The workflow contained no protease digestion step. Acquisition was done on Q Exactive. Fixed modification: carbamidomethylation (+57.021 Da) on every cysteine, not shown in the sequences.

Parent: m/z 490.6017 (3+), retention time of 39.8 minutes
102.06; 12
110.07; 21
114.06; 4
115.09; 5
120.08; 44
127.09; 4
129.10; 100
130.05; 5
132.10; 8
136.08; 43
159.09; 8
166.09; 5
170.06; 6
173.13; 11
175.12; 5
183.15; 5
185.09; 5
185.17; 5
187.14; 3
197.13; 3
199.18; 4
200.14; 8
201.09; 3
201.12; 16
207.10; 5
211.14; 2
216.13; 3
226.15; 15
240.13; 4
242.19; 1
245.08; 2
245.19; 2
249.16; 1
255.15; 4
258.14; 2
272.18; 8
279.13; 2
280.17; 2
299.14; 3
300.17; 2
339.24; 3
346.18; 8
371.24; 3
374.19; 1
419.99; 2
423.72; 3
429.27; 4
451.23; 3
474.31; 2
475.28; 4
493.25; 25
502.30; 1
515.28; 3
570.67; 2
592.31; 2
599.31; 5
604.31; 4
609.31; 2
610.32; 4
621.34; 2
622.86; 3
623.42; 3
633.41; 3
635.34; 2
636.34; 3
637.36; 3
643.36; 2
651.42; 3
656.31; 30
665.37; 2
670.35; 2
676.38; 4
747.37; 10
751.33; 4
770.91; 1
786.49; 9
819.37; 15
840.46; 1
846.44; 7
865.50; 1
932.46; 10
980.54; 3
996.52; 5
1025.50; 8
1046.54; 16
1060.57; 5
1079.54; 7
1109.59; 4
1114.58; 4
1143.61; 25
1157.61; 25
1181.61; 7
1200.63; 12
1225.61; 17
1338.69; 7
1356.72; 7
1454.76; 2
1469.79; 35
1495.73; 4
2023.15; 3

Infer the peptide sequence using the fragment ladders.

The precursor ion at m/z 490.6017 carries charge 3+, so its neutral mass is 1468.783 Da.

y ladder from the C-terminus, baseline water + proton = 19.018:
y1 175.12: +156.10 = R
y3 346.18: +171.06 = a mass that would fit G + N
y4 493.25: +147.07 = F
y5 656.31: +163.06 = Y
y6 819.37: +163.06 = Y
y7 932.46: +113.09 = L/I
y9 1157.61: +225.15 = a mass that would fit K + P
Gap between the last y ion and the whole peptide (MH+): 312.18 = an unresolved gap

The b-ion series, read from the N-terminus, with a start of 1.007 (one proton):
b1 114.06: +113.05 = A with the terminal +42.01
b2 185.09: +71.03 = A
b? 651.42: +466.33 = an unresolved gap

From b 185.09, y 1157.61 and the neutral mass: 128.10 = K

So far the sequence reads [+42.0106]-AAK[225.15]LYYF[171.06]R, with masses in place of the unread parts. Any L could be I.

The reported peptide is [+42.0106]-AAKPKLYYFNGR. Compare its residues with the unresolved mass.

225.15: PK, 225.148 by calculation
171.06: NG, 171.064 by calculation
Peptide mass: 1468.783 Da (calculated).

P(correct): 99%
Interpreted peaks: 120.08: imm. F; 136.08: imm. Y; 1469.79: prec; 656.31: y5; 493.25: y4; 1157.61: y9; 819.37: y6; 932.46: y7; 346.18: y3; 175.12: y1; 185.09: b2; 114.06: b1; 651.42: b6; 633.41: b6-H2O; 339.24: int PKL; 623.42: a6; 643.36: y10++; 502.30: int PKLY